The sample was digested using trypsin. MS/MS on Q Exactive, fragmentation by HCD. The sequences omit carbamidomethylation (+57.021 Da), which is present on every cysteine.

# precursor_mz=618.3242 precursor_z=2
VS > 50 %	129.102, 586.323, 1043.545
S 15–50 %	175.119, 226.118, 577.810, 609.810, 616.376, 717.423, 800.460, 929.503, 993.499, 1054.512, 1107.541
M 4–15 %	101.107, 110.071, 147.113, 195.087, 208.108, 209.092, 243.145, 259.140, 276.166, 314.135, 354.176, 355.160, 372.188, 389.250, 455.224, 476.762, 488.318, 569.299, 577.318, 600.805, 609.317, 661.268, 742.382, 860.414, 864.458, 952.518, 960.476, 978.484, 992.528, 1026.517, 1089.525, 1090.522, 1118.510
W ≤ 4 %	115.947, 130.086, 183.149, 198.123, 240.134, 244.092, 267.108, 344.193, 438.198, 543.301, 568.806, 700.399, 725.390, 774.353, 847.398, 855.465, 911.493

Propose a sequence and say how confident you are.
KNEM[Oxidation]TQVITR
Conf.: 99%

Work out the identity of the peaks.
586.323 (prec-CH4SO^2), 1043.545 (y9-CH4SO), 1107.541 (y9), 929.503 (y8-CH4SO), 717.423 (y6), 993.499 (y8), 609.810 (prec-NH3^2), 800.460 (y7-CH4SO), 616.376 (y5), 226.118 (b2-NH3), 175.119 (y1), 276.166 (y2), 864.458 (y7), 389.250 (y3), 488.318 (y4), 609.317 (prec-H2O^2), 243.145 (b2), 101.107 (a1), 372.188 (b3), 259.140 (y2-NH3), 1090.522 (y9-NH3), 354.176 (b3-H2O), 960.476 (b8), 355.160 (b3-NH3), 1089.525 (y9-H2O), 455.224 (b4-CH4SO), 847.398 (b7), 344.193 (a3), 700.399 (y6-NH3)

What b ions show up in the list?
b2, b3, b7 and b8.

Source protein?
Tripartite motif-containing protein 55 (TRIM55, Q9BYV6), residues 226 to 235.

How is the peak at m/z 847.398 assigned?
The signal at m/z 847.398 corresponds to b7, namely the first 7 residues (KNEMTQV), charge 1+.